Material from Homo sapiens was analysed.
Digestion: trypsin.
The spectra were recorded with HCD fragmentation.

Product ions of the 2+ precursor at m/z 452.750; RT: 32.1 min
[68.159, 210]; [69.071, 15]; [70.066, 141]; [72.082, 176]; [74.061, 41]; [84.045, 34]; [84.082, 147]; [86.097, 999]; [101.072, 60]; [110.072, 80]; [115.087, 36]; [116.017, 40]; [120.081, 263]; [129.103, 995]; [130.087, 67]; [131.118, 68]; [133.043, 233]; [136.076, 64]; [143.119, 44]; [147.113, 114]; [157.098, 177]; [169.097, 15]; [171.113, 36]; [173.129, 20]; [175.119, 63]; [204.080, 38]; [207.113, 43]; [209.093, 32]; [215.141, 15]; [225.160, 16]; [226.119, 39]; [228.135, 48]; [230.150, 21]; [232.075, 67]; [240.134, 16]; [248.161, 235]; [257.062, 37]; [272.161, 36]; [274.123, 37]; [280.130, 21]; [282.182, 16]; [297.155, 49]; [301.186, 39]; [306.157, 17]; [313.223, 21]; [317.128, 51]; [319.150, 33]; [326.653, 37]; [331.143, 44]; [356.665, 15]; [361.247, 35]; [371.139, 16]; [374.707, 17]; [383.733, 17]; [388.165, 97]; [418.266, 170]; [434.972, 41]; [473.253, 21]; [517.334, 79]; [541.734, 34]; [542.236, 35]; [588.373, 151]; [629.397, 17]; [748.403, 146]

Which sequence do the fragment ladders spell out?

The precursor at m/z 452.750, charge 2+, has a neutral mass of 903.485 Da.

Start at 19.018 (water plus a proton) and follow the y series from the C-terminus:
y1 147.113: +128.095 = K
y2 248.161: +101.048 = T
y3 361.247: +113.086 = L/I
y4 418.266: +57.019 = G
y5 517.334: +99.068 = V
y6 588.373: +71.039 = A
y7 748.403: +160.030 = C(+57.02)
Spacing between the final y ion and MH+: 156.09 = possibly R, or G + V (order not shown)

Start at 1.007 (a proton) and follow the b series from the N-terminus:
b(n) 157.098: +156.091 = possibly R, or G + V (order not shown)
b(n) 317.128: +160.030 = C(+57.02)
b(n) 388.165: +71.037 = A

Sequence with mass gaps: {156.091}C(cam)AVGLTK. Mass does not tell L from I, so L stands for either.

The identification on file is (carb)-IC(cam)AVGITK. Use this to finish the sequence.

The gap of 156.091 is (carb)-I, calculated 156.090.
The peptide's calculated mass is 903.485 Da.

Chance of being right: 0.99
Peaks accounted for: Imm-V 72.082, Imm-T 74.061, Imm-K-NH3 84.082, Imm-L/I 86.097, a1 129.103, y1-NH3 130.087, Imm-C(cam) 133.043, AV-CO internal 143.119, y1 147.113, b1 157.098, AV internal 171.113, C(cam)A-CO internal 204.080, IT internal 215.141, AVG internal 228.135, y2-H2O 230.150, C(cam)A internal 232.075, y2 248.161, GIT internal 272.161, b2 317.128, C(cam)AV internal 331.143, y3 361.247, y7^2 374.707, b3 388.165, y4 418.266, y5 517.334, y6 588.373, y7 748.403